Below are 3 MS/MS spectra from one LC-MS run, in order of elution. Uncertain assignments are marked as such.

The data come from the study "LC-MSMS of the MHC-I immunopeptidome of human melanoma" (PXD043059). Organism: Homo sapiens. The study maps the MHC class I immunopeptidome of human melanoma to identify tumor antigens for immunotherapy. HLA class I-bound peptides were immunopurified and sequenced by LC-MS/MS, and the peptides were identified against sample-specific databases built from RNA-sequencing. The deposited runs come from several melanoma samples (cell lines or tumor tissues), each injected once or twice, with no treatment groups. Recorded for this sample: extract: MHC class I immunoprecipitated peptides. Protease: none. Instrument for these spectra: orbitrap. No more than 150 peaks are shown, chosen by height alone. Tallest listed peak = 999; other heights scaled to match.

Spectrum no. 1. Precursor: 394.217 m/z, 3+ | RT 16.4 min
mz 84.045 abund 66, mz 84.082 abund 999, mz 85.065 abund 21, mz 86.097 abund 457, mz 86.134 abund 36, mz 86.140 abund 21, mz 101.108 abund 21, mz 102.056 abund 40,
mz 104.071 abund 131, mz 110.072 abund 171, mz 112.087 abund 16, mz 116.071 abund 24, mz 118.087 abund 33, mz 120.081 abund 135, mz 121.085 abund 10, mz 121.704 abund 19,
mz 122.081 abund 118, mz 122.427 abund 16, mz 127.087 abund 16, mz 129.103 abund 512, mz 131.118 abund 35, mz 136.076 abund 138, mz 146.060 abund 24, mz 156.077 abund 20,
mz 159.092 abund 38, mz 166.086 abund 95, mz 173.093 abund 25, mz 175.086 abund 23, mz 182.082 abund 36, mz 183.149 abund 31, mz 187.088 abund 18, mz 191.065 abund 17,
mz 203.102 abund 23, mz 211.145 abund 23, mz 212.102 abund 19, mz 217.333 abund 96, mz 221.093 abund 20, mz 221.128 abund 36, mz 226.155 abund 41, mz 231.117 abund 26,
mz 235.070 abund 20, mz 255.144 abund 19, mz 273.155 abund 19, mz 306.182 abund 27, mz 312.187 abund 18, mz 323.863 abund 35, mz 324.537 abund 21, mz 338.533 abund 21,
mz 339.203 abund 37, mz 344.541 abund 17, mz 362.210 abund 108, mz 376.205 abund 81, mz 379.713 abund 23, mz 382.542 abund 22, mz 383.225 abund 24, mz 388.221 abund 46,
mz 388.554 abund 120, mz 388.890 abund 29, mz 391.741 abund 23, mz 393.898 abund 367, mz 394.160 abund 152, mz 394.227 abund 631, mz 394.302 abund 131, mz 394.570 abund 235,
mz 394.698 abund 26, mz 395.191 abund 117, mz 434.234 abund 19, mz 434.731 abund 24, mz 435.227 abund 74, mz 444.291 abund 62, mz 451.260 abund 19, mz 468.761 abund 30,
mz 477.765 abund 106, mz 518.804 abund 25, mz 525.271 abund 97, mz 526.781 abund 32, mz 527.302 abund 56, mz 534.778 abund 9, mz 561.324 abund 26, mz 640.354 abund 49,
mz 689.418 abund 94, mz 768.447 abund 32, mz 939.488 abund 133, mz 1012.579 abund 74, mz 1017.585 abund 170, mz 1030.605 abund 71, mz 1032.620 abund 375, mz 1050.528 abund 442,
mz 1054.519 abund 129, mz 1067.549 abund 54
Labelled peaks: none
Likeliest peptide: unassigned
Observed mass: 1179.629 Da

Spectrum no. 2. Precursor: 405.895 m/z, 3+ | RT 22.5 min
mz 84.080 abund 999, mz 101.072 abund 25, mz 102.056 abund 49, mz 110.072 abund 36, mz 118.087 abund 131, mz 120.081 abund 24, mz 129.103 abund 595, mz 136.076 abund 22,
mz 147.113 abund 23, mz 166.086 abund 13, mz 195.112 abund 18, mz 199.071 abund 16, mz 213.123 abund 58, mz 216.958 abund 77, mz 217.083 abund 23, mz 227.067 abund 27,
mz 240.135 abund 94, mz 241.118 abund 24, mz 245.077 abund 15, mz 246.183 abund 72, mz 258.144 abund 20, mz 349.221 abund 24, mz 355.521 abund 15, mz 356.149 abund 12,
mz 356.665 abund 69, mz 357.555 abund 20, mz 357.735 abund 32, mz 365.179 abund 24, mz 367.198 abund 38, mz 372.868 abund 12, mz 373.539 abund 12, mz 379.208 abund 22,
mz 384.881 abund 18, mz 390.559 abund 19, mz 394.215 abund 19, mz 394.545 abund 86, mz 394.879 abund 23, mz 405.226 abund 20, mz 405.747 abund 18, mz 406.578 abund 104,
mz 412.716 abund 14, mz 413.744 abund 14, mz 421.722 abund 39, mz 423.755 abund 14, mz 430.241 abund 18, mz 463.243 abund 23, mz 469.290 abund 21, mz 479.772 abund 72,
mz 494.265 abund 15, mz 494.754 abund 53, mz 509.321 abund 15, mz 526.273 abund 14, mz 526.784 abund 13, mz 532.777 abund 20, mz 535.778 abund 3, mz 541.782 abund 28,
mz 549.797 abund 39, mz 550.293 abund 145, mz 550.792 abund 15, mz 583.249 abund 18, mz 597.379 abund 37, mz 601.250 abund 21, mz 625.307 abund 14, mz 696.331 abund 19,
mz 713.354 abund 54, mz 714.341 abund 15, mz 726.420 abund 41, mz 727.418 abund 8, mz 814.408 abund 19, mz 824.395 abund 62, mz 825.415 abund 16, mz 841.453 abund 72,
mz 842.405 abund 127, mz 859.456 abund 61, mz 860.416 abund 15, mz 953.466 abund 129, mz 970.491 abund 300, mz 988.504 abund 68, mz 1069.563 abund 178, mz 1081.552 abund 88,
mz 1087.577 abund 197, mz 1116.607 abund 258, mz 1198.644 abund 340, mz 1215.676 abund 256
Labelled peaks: 84.080 -> K-NH3 immonium, 101.072 -> Q immonium, 102.056 -> E immonium, 118.087 -> y1, 240.135 -> b2-H2O, 241.118 -> b2-NH3, 246.183 -> y2, 258.144 -> b2, 349.221 -> y6-NH3++, 356.149 -> b3-NH3, 356.665 -> b6-NH3++, 357.735 -> y6++, 365.179 -> b6++, 412.716 -> b7-H2O++, 413.744 -> y7-NH3++, 421.722 -> b7++, 469.290 -> ARIQ internal, 479.772 -> y8++, 535.778 -> y9-NH3++, 549.797 -> b9++, 825.415 -> b7-NH3, 953.466 -> b8-NH3, 970.491 -> b8, 1069.563 -> y9-H2O, 1081.552 -> b9-NH3, 1087.577 -> y9, 1215.676 -> p
Likeliest peptide: KEDEARIQKV, probability 98%
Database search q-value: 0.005 | Observed mass: 1214.663 Da

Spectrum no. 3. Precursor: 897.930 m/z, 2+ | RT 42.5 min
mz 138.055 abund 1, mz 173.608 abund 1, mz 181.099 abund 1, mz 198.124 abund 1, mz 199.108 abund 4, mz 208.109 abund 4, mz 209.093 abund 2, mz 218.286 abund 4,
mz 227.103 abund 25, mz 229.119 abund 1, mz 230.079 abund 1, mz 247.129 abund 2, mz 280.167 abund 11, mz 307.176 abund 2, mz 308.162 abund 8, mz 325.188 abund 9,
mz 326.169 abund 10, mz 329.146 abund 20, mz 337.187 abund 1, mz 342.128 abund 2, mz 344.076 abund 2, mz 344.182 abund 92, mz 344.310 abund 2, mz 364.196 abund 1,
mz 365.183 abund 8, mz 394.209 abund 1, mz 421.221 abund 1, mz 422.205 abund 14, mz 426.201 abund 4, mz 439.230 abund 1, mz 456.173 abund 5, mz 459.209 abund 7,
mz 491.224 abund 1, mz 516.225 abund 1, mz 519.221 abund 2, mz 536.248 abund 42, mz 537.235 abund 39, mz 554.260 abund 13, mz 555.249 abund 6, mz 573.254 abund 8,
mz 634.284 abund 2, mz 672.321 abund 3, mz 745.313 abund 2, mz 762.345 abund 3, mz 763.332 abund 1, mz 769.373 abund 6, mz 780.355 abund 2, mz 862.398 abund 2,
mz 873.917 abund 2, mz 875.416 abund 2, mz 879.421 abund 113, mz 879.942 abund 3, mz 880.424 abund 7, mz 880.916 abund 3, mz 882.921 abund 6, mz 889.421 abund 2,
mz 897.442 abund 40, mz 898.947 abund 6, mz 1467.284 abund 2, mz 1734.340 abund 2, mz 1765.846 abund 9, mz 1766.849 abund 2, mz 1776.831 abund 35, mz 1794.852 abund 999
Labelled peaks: none
Likeliest peptide: unidentified
Observed mass: 1793.845 Da